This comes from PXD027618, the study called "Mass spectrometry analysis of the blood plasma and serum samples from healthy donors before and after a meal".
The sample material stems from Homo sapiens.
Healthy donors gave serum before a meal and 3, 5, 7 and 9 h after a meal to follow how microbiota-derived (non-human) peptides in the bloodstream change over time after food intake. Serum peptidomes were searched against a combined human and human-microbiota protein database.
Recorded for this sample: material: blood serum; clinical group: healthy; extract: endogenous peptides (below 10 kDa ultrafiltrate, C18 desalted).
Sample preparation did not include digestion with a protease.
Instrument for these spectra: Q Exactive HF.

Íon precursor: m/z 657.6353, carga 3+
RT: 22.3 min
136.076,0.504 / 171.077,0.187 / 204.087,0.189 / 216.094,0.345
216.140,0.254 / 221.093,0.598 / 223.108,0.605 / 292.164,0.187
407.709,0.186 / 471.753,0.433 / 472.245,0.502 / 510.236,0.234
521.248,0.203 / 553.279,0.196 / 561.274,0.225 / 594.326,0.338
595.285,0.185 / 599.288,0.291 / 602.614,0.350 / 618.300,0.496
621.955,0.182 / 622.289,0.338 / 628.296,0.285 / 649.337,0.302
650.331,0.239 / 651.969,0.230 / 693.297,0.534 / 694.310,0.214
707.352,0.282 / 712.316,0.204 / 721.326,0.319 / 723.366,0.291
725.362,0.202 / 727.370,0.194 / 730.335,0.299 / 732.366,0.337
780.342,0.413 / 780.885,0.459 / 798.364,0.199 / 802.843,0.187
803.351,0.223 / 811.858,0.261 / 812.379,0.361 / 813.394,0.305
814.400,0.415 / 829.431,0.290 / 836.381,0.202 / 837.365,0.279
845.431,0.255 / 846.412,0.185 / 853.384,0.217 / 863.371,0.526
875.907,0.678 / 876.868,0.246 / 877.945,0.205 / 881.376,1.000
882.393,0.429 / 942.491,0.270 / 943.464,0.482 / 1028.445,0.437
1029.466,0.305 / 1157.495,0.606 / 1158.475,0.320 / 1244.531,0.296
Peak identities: y2 221.093, y5 599.288, y6 727.370, y7 814.400, y7^2+ 407.709, y8 943.464, b4 521.248, b6 693.297, b7 780.342, b8 881.376, b9 1028.445, b10 1157.495, b11 1244.531, b13^2+ 730.335, b14^2+ 811.858, b15^2+ 875.907, b8-H2O 863.371, b13-H2O^2+ 721.326, b14-H2O^2+ 802.843, b14-NH3^2+ 803.351, a2 223.108, a8 853.384, precursor-NH3^3+ 651.969, internal YK 292.164, internal SYKM 510.236, Y immonium 136.076
Top candidate: SYNRGDSTFESKSYKMA
Posterior probability: 0.99
Calculated mass: 1969.8840 Da; Cleavages seen: 11 of 16; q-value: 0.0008; Neutral mass: 1969.884 Da; Order not fixed by the main ion series: S1-R4, G5-D6, M16-A17